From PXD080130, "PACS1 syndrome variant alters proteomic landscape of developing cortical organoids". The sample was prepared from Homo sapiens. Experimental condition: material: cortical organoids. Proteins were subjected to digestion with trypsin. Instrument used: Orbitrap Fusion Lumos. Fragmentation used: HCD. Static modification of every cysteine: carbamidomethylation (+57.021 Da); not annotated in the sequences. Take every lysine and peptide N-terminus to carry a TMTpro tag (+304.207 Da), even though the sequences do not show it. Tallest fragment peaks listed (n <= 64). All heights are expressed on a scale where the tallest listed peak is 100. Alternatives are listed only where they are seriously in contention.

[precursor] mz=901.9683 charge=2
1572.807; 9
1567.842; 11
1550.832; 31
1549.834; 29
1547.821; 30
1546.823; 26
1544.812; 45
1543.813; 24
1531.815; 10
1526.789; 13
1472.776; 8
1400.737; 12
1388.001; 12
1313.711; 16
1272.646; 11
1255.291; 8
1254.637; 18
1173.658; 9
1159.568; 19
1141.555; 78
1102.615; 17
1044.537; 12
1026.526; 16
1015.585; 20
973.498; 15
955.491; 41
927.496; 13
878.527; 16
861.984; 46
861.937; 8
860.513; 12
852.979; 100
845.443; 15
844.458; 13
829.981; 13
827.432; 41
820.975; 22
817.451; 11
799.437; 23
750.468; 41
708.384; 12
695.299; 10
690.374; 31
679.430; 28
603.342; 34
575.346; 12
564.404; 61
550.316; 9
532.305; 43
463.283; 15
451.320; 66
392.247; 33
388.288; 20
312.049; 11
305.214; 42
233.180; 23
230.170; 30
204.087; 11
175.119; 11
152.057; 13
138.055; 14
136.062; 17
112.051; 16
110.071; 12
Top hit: SAS(+79.97)ASHQADIK
Match confidence: very likely, 95%
Modifications: phosphorylation on S3 | Formula: C61[13C]14H126N17[15N]4O27P | Mass error: -0.0 ppm | Intensity explained: 53% | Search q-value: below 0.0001 | Organism: Homo sapiens | Measured neutral mass: 1801.922 Da
Assignments:
- 110.071: imm(H)
- 305.214: intact tag
- 392.247: b1
- 451.320: y1
- 463.283: b2
- 532.305: b3-H3PO4
- 564.404: y2
- 603.342: b4-H3PO4
- 679.430: y3
- 690.374: b5-H3PO4
- 750.468: y4
- 827.432: b6-H3PO4
- 852.979: p-H3PO4^2+
- 860.513: y5-H2O
- 878.527: y5
- 955.491: b7-H3PO4
- 1015.585: y6
- 1026.526: b8-H3PO4
- 1102.615: y7
- 1141.555: b9-H3PO4
- 1173.658: y8
- 1254.637: b10-H3PO4
- 1313.711: y10-H3PO4